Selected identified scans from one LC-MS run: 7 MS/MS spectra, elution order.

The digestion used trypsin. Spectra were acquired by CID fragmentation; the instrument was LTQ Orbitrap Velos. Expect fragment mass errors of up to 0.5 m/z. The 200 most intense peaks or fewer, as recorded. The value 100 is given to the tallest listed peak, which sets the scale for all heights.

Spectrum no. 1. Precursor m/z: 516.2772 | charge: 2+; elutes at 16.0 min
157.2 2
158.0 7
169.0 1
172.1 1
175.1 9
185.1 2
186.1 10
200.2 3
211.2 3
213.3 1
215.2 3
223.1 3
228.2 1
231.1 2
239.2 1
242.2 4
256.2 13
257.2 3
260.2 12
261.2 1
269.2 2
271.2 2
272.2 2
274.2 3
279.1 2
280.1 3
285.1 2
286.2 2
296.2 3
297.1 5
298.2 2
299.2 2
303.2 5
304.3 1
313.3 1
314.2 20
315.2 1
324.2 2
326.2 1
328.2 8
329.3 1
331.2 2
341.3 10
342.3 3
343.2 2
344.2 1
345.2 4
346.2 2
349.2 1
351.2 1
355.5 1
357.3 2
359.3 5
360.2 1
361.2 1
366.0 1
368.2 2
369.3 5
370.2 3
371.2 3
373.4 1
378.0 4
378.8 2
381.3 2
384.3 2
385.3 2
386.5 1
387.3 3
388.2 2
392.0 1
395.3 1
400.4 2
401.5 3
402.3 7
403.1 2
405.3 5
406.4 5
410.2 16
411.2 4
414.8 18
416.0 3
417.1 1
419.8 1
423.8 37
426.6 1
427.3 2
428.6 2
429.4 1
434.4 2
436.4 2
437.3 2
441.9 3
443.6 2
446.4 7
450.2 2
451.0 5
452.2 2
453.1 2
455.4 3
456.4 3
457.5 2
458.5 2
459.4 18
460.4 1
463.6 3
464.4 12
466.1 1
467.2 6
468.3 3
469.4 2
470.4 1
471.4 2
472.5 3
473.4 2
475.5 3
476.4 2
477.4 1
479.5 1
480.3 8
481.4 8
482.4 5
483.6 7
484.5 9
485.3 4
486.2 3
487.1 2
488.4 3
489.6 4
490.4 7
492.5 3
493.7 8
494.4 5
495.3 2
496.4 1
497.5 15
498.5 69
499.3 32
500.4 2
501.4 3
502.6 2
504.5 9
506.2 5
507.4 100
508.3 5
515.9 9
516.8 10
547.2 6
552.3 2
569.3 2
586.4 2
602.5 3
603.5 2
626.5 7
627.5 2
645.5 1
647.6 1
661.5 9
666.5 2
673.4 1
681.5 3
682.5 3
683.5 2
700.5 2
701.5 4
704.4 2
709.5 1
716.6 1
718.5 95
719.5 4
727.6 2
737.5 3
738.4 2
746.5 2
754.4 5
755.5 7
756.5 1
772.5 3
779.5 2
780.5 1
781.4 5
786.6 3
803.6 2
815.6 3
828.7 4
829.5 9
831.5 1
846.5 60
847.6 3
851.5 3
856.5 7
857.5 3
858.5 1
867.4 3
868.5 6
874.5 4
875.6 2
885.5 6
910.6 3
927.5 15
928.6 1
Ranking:
- NAQGNTSVIK, probability 99%
Modifications: none
Molecular formula: C42H74N14O16
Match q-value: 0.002
Fragment matches:
507.4  p-H2O^2
718.5  y7
846.5  y8
423.8  y8^2
314.2  b3
414.8  y8-H2O^2
459.4  y9^2
260.2  y2
186.1  b2
341.3  y3-H2O
829.5  y8-NH3
661.5  y6
467.2  b5-H2O
885.5  b9
297.1  b3-NH3
359.3  y3
719.5  y7 isotope
242.2  y2-H2O
867.4  b9-H2O
371.2  b4
772.5  b8
296.2  b3-H2O
847.6  y8 isotope
586.4  b6
360.2  y3 isotope

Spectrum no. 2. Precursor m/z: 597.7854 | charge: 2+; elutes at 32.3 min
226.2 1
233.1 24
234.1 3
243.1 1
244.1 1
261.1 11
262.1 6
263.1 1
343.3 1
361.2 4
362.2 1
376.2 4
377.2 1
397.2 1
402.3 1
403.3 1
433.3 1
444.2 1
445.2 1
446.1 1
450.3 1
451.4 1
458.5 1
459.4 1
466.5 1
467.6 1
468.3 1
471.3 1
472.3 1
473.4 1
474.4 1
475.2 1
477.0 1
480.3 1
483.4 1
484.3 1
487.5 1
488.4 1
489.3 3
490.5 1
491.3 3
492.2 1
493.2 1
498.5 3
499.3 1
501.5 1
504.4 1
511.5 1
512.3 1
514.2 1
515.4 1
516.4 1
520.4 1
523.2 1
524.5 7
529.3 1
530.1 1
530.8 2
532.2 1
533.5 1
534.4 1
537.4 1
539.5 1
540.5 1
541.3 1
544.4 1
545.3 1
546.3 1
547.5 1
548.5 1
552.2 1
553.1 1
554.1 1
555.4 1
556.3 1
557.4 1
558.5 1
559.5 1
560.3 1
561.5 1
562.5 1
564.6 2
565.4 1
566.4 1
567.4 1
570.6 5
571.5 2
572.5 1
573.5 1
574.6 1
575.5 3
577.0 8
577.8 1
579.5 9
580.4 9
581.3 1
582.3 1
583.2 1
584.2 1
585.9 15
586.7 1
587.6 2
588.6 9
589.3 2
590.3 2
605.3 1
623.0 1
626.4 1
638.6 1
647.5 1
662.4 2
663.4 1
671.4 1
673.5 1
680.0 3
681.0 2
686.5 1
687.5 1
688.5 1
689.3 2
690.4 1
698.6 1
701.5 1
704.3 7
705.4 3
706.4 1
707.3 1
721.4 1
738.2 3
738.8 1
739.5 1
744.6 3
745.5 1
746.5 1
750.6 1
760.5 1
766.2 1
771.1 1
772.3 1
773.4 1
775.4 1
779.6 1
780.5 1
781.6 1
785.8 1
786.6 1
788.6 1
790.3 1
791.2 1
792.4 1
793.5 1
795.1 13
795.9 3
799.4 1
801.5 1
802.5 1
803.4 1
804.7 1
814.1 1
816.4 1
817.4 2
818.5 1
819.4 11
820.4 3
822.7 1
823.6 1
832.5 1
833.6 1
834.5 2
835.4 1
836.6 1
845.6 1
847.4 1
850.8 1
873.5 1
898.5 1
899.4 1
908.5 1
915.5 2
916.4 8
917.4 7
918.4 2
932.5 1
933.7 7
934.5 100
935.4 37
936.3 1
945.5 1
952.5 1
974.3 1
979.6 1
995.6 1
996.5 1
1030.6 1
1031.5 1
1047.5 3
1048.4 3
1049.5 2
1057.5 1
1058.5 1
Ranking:
- FIDDNTQVDK, probability 99%
Modifications: none
Molecular formula: C51H79N13O20
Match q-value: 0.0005
Fragment matches:
934.5  y8
935.4  y8 isotope
233.1  a2
261.1  b2
819.4  y7
588.6  p-H2O^2
916.4  b8-NH3 or y8-H2O
704.3  y6
524.5  y9^2
262.1  y2
361.2  y3
376.2  b3
820.4  y7 isotope
1048.4  b9
489.3  y4
1047.5  y9
491.3  b4
705.4  y6 isotope
590.3  y5
817.4  b7-NH3
915.5  b8-H2O
1049.5  b9 isotope
490.5  y4 isotope
818.5  b7-NH3 isotope
377.2  b3 isotope
362.2  y3 isotope

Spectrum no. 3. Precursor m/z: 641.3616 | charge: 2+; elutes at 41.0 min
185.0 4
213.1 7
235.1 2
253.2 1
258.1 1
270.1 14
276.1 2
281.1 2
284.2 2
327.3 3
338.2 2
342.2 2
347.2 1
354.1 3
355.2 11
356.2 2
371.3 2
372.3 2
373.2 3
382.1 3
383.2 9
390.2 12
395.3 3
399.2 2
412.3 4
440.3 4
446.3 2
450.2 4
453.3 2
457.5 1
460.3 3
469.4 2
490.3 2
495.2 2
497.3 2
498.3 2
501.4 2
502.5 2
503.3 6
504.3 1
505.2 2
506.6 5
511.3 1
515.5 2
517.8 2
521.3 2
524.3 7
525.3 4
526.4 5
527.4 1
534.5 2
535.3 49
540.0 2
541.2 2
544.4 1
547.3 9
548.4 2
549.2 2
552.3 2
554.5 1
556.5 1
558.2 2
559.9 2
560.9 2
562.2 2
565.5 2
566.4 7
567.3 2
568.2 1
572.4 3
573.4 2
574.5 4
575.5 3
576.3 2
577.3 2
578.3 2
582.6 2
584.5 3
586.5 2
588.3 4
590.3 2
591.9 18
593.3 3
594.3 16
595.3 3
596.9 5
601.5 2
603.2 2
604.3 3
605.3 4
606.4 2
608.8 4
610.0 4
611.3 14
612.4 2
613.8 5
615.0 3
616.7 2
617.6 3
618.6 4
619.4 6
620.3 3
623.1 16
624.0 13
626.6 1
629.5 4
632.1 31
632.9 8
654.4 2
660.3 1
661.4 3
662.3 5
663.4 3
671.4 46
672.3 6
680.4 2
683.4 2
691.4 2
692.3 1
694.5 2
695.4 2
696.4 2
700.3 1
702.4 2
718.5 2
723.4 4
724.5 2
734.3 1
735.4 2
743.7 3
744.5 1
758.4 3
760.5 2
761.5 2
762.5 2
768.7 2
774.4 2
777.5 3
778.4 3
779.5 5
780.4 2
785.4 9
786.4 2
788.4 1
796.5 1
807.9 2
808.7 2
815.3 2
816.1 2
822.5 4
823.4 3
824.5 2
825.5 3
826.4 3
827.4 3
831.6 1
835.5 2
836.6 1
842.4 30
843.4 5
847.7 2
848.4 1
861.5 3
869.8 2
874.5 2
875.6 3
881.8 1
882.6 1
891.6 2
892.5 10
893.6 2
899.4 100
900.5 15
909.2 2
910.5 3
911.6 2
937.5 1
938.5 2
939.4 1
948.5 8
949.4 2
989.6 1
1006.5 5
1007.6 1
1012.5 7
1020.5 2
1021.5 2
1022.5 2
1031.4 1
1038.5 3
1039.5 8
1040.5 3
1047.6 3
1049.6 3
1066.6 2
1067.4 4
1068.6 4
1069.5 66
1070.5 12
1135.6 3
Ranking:
- VIGLGGNPALNEK, probability 99%
Modifications: none
Molecular formula: C56H96N16O18
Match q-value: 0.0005
Fragment matches:
899.4  y9
1069.5  y11
535.3  y11^2
671.4  y6
632.1  p-H2O^2
842.4  y8
591.9  y12^2
594.3  b7-NH3
900.5  y9 isotope
270.1  b3
611.3  b7
1070.5  y11 isotope
390.2  y3
355.2  a4
892.5  b10
383.2  b4
785.4  y7
1012.5  y10
213.1  b2
672.3  y6 isotope
503.3  y4
1006.5  b11
843.4  y8 isotope
779.5  b9
440.3  b5
412.3  a5
595.3  b7-NH3 isotope
1135.6  b12
593.3  b7-H2O
893.6  b10 isotope
761.5  b9-H2O
497.3  b6
874.5  b10-H2O
786.4  y7 isotope
612.4  b7 isotope
780.4  b9 isotope
1007.6  b11 isotope
504.3  y4 isotope

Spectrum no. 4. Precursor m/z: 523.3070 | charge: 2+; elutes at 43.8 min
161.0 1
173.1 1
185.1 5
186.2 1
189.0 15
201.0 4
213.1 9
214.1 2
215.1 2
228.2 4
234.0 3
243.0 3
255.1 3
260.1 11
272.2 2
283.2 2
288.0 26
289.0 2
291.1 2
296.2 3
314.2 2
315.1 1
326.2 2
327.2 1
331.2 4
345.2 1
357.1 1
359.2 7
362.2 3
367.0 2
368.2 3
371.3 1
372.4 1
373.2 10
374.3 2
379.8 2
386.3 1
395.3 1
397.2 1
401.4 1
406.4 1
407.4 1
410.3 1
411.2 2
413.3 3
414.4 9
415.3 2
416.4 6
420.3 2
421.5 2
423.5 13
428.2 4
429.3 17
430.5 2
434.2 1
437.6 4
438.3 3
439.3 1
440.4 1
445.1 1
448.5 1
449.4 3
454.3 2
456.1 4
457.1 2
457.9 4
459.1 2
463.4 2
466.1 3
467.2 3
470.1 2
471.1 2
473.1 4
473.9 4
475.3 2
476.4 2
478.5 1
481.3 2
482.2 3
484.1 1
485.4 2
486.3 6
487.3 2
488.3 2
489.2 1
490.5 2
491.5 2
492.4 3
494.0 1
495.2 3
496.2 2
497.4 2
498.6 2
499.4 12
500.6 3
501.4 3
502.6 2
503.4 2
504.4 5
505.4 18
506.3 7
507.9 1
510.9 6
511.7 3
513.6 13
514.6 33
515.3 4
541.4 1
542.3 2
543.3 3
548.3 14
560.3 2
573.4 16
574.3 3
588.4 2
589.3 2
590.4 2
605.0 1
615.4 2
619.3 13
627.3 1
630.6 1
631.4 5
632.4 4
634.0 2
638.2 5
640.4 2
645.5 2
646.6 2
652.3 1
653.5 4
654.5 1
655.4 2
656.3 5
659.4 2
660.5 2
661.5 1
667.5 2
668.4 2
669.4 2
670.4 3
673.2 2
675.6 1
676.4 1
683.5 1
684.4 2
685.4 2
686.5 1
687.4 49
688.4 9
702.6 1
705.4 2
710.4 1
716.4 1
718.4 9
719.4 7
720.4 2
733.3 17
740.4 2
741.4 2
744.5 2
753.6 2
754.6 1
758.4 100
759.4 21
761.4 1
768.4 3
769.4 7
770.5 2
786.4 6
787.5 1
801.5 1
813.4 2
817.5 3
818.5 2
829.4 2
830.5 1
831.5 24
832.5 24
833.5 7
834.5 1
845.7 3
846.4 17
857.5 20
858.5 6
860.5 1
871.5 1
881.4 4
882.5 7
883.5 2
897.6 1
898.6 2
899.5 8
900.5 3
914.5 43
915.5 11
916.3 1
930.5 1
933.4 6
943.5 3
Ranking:
- MGVANSILIK, probability 99%
Modifications: none
Molecular formula: C46H84N12O13S
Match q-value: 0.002
Fragment matches:
758.4  y7
687.4  y6
914.5  y9
514.6  p-H2O^2
288.0  b3
759.4  y7 isotope
857.5  y8
429.3  y8^2
573.4  y5
189.0  b2
260.1  y2 or a3
915.5  y9 isotope
373.2  y3
688.4  y6 isotope
899.5  b9
359.2  b4
882.5  b9-NH3
486.3  y4
858.5  y8 isotope
786.4  b8
656.3  b7-NH3
331.2  a4
473.1  b5
900.5  b9 isotope
574.3  y5 isotope
768.4  b8-H2O
560.3  b6
741.4  y7-NH3
883.5  b9-NH3 isotope
669.4  y6-H2O
374.3  y3 isotope
487.3  y4 isotope
787.5  b8 isotope

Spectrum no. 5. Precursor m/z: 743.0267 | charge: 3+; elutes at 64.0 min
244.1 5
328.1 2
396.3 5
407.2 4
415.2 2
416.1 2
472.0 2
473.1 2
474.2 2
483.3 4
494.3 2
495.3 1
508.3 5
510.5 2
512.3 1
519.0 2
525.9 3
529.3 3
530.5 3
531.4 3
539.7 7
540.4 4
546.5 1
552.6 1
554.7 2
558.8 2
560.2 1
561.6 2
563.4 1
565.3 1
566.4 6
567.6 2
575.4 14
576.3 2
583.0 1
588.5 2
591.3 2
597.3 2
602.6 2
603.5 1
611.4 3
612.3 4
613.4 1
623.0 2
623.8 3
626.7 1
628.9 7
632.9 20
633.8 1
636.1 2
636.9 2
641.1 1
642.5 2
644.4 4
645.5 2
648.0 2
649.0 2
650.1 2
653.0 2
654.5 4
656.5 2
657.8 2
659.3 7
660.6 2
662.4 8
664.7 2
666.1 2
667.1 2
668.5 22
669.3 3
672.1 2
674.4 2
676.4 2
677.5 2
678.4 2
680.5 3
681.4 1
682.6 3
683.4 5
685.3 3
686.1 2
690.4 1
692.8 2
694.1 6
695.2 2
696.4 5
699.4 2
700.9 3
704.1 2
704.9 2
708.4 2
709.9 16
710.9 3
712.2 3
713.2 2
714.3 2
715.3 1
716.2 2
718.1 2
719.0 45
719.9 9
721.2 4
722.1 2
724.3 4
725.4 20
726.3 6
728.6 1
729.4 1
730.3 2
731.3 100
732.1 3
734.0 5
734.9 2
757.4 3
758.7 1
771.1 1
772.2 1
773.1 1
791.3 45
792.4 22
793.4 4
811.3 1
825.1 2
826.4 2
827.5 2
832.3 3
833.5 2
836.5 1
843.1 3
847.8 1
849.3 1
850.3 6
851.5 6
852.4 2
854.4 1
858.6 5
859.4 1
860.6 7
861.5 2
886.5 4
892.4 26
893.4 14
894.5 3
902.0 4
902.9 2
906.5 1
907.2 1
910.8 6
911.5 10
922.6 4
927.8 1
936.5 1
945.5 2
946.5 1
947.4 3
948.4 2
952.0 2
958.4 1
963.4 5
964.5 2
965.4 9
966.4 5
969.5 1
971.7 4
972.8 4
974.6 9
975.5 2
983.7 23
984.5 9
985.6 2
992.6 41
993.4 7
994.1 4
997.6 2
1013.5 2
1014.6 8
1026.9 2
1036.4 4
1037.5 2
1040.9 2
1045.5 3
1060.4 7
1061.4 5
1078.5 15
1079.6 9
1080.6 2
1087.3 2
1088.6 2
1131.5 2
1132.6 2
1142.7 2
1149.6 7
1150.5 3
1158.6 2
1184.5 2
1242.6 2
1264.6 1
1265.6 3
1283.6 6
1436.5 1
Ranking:
- EHVQGDAIDLADATPWTYPK, probability 99%
Modifications: none
Molecular formula: C100H147N25O33
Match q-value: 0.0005
Fragment matches:
791.3  y6
719.0  b14^2
992.6  b18^2
892.4  y7
983.7  b18-H2O^2
792.4  y6 isotope
668.5  b13^2
632.9  b12^2
709.9  b14-H2O^2
1078.5  y9 or b10
575.4  y10^2 or b11^2
893.4  y7 isotope
965.4  b9
850.3  b8
966.4  b9 isotope
244.1  y2
963.4  y8
407.2  y3
947.4  b9-H2O
964.5  y8 isotope

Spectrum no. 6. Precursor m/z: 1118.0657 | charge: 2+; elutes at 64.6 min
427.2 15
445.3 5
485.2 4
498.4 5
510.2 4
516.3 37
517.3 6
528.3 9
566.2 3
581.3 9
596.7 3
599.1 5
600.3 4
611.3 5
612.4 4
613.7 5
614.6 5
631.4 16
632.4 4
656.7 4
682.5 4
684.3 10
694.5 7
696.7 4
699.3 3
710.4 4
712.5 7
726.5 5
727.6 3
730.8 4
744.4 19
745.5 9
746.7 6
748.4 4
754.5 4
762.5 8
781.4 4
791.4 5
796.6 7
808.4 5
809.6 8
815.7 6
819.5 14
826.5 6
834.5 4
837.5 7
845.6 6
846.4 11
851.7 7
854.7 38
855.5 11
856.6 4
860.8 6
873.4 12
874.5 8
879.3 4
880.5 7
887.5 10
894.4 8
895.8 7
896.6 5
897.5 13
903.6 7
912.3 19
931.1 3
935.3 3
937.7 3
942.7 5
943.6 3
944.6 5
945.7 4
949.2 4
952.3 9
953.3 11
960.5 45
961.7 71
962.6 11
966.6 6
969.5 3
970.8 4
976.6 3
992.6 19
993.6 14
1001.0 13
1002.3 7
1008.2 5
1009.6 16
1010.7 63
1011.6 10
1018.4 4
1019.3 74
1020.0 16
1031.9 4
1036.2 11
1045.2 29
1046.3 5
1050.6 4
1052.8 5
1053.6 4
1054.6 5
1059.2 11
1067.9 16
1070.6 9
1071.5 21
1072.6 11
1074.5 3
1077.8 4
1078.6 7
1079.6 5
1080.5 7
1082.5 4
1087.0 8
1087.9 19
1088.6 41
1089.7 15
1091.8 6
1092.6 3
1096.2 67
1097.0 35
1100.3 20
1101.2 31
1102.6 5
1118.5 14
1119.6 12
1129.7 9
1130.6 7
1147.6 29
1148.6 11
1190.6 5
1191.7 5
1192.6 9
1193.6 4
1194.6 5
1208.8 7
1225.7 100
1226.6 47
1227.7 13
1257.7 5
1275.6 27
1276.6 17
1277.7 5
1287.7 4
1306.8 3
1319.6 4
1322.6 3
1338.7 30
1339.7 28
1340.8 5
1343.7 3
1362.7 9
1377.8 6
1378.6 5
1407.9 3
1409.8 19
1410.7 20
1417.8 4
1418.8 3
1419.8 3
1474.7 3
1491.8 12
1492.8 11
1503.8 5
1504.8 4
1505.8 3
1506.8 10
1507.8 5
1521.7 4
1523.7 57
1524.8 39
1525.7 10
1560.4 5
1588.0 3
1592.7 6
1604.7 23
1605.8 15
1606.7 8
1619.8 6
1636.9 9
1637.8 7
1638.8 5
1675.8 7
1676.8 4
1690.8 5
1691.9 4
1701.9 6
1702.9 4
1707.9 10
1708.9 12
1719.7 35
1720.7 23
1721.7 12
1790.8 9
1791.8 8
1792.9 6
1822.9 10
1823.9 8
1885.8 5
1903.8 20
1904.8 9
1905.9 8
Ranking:
- TPDVDAINALHQSELDALNAK, probability 99%
Modifications: none
Molecular formula: C95H155N27O35
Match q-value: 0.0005
Fragment matches:
1225.7  y11
1019.3  y19^2
961.7  y18^2
1523.7  y14
1226.6  y11 isotope
960.5  y9
1088.6  y10
1524.8  y14 isotope
854.7  y16^2
516.3  y5
1719.7  b16
1338.7  y12
1045.2  b20^2
1147.6  b11
1339.7  y12 isotope
1275.6  b12
1604.7  b15
1720.7  b16 isotope
1071.5  y10-NH3
1410.7  y13 isotope
1903.8  b18
744.4  y7
1409.8  y13
992.6  b10-H2O
1276.6  b12 isotope
631.4  y6
427.2  y4-H2O
1605.8  b15 isotope
1089.7  y10 isotope
993.6  b10-H2O isotope
897.5  b9
873.4  y8
1491.8  b14
1708.9  y16 isotope
1148.6  b11 isotope
1072.6  y10-NH3 isotope
1492.8  b14 isotope
1822.9  y17
1707.9  y16
684.3  a7
1506.8  y14-NH3
581.3  b6-H2O
1904.8  b18 isotope
1636.9  y15
745.5  y7 isotope
1362.7  b13
528.3  b5
1790.8  b17
762.5  y14^2
874.5  y8 isotope
1823.9  y17 isotope
1791.8  b17 isotope
880.5  b9-NH3
712.5  b7
1637.8  y15 isotope
1701.9  b16-H2O
826.5  b8
517.3  y5 isotope
1619.8  y15-NH3
445.3  y4
808.4  b8-H2O
1257.7  b12-H2O
1690.8  y16-NH3
1507.8  y14-NH3 isotope
632.4  y6 isotope
510.2  b5-H2O
1702.9  b16-H2O isotope
1474.7  b14-NH3

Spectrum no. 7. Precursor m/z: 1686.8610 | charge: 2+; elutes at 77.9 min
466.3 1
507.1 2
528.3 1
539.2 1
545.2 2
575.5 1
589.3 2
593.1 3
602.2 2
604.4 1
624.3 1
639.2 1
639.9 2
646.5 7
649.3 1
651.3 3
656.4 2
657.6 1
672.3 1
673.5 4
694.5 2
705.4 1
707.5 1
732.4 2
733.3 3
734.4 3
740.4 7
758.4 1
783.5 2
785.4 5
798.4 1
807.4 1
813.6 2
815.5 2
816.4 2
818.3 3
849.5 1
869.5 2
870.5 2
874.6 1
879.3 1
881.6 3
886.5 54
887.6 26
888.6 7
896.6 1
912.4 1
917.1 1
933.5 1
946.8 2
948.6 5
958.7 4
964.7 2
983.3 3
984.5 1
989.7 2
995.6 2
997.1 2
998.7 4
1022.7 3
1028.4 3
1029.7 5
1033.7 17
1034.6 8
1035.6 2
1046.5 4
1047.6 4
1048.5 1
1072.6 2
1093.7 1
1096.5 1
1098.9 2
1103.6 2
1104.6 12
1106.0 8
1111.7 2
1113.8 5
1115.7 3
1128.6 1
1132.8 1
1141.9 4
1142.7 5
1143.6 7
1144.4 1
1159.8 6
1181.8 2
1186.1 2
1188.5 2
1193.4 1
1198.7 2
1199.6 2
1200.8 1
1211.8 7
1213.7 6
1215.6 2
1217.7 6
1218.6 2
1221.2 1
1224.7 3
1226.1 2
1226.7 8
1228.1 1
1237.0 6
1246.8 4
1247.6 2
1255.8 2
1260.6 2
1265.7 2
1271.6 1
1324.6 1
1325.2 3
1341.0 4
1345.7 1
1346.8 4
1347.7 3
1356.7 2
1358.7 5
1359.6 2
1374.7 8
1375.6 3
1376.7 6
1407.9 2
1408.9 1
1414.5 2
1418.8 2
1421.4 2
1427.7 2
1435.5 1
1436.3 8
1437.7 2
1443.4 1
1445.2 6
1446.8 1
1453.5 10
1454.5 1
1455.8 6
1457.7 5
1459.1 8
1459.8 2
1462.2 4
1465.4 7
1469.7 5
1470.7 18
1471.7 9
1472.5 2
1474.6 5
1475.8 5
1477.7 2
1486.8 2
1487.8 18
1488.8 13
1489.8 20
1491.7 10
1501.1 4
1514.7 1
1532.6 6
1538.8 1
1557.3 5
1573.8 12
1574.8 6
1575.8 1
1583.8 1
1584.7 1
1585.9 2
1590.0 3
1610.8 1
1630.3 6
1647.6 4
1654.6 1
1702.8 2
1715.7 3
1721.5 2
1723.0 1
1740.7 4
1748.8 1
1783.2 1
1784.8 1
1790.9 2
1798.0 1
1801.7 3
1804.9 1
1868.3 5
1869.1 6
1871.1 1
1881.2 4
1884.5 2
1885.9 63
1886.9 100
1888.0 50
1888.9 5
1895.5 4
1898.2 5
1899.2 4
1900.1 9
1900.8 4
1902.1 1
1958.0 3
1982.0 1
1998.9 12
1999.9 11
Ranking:
- NFLAGSQDNVISQIPSQVQELAFPGSAQAVEK, probability 90%
Modifications: none
Molecular formula: C148H234N40O50
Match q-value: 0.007
Fragment matches:
1885.9  y18
886.5  y9
887.6  y9 isotope
1487.8  b14
1470.7  b14-NH3
1033.7  y10
1488.8  b14 isotope
1104.6  y11
1573.8  y15
1998.9  y19 or a19
1471.7  b14-NH3 isotope
1034.6  y10 isotope
1374.7  b13
1574.8  y15 isotope
1217.7  y12
1213.7  y23^2
1142.7  b11-NH3
1469.7  b14-H2O
1457.7  y14-NH3
1046.5  b10
1028.4  b10-H2O
1375.6  b13 isotope
869.5  y9-NH3